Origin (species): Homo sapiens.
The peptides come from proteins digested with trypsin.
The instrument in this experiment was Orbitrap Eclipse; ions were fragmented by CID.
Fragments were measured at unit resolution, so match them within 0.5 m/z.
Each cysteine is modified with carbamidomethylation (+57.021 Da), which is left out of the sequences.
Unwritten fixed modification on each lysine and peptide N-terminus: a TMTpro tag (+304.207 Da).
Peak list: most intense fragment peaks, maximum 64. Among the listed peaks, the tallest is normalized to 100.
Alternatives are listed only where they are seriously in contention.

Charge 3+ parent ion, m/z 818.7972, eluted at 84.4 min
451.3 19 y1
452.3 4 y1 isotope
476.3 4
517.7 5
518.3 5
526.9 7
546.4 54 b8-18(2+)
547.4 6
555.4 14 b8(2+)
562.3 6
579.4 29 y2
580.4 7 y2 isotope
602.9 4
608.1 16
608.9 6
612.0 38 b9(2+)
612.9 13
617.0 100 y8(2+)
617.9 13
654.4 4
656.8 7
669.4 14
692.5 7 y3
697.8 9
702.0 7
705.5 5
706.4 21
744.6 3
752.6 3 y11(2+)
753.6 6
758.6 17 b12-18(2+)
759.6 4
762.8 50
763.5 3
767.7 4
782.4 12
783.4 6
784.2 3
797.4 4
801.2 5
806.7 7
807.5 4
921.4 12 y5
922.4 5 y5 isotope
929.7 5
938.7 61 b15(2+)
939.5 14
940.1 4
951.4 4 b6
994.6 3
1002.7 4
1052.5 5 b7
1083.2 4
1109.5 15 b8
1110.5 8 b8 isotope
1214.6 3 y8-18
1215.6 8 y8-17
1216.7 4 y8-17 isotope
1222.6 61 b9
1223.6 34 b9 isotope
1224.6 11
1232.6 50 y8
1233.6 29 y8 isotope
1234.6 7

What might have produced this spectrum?
LSTVDMTGIPTLDNLQK - secure, 99%